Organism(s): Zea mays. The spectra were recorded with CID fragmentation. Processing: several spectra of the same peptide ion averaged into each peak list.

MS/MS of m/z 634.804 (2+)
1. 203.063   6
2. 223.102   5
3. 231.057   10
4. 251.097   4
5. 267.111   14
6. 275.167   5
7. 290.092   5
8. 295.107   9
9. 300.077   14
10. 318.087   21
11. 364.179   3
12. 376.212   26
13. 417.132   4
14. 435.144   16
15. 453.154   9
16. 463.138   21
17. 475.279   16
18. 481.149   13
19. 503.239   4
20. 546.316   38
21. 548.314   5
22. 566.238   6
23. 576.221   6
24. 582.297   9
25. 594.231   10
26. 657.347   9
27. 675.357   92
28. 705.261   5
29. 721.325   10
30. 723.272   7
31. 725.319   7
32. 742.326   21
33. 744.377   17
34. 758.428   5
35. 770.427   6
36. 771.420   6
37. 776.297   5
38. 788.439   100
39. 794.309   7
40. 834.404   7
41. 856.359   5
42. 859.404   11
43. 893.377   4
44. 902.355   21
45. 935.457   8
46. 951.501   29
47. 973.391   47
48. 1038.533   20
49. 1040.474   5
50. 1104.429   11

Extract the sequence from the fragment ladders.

Precursor: m/z 634.804; charge: 2+; neutral mass: 1267.593 Da.

Here is the y series, read from the C-terminus and starting from water plus a proton (19.018):
y2 275.167: +256.149 = a mass that would fit K + Q
y3 376.212: +101.045 = T
y4 475.279: +99.067 = V
y5 546.316: +71.037 = A
y6 675.357: +129.041 = E
y7 788.439: +113.082 = L/I
y8 951.501: +163.062 = Y
y9 1038.533: +87.032 = S
Spacing between the final y ion and MH+: 230.07 = perhaps D + D

b series from the N-terminal end, starting value H+ (1.007):
b2 231.057: +230.050 = perhaps D + D
b3 318.087: +87.030 = S
b4 481.149: +163.062 = Y
b5 594.231: +113.082 = L/I
b6 723.272: +129.041 = E
b7 794.309: +71.037 = A
b8 893.377: +99.068 = V
Subtract the last b ion from the whole peptide (MH+, less water): 357.21 = residues not identified by this step

Reading, N- to C-terminus: {230.050}SYLEAVT{256.149} (unresolved stretches are given as masses). Mass does not tell L from I, so L stands for either.

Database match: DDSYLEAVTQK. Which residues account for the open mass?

DD weighs 230.054, for the gap of 230.050.
QK weighs 256.154, for the gap of 256.149.
The whole peptide comes to 1267.593 Da, against 1267.593 measured.

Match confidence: 0.99
Matched peaks:
275.17 y2
376.21 y3
475.28 y4
546.32 y5
675.36 y6
788.44 y7
951.50 y8
1038.53 y9
231.06 b2
318.09 b3
481.15 b4
594.23 b5
723.27 b6
794.31 b7
893.38 b8
657.35 y6-H2O
770.43 y7-H2O
300.08 b3-H2O
463.14 b4-H2O
576.22 b5-H2O
705.26 b6-H2O
776.30 b7-H2O
203.06 a2
290.09 a3
453.15 a4
566.24 a5
223.10 SY-CO internal
251.10 SY internal
364.18 SYL internal